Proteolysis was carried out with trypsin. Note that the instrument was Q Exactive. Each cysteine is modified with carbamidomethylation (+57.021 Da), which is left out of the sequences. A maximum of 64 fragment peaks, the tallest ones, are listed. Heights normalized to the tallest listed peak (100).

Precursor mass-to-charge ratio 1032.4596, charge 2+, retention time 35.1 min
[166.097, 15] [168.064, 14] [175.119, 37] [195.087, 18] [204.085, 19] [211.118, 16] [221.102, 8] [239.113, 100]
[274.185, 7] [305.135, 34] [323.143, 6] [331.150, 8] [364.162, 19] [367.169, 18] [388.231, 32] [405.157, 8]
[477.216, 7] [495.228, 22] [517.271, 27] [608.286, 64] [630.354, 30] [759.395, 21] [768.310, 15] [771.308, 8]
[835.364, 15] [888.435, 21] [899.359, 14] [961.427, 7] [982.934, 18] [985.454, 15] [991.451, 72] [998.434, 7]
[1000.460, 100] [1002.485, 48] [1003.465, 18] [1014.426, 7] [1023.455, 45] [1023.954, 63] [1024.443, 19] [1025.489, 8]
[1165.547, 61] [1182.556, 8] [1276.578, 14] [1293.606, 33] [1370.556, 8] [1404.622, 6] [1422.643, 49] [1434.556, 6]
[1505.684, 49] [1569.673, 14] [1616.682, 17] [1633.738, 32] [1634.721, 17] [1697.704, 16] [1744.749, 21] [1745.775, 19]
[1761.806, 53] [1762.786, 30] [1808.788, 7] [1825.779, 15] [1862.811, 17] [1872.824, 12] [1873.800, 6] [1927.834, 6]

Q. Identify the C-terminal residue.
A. That is arginine (R).

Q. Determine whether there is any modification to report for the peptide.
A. Affirmative: oxidation on M5.

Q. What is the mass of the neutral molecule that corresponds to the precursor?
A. From (m/z − 1.00728) × 2 we get 2062.905 Da.

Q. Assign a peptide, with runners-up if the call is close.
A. HTQQM[Oxidation]EQYNEELENVR (0.99)

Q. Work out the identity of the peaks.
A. {"175.119": "y1+", "274.185": "y2+", "388.231": "y3+", "517.271": "y4+", "630.354": "y5+", "759.395": "y6+", "888.435": "y7+", "1002.485": "y8+", "1165.547": "y9+", "1293.606": "y10+", "1422.643": "y11+", "1569.673": "y12+", "1825.779": "y14+", "239.113": "b2+", "367.169": "b3+", "495.228": "b4+", "771.308": "b6+", "899.359": "b7+", "1434.556": "b11+", "985.454": "y8-NH3+", "1276.578": "y10-NH3+", "1404.622": "y11-H2O+", "1505.684": "y12-CH4SO+", "1633.738": "y13-CH4SO+", "1761.806": "y14-CH4SO+", "1808.788": "y14-NH3+", "221.102": "b2-H2O+", "477.216": "b4-H2O+", "835.364": "b7-CH4SO+", "998.434": "b8-CH4SO+", "1370.556": "b11-CH4SO+", "211.118": "a2+", "1000.460": "p-CH4SO++", "1023.455": "p-H2O++", "1023.954": "p-NH3++"}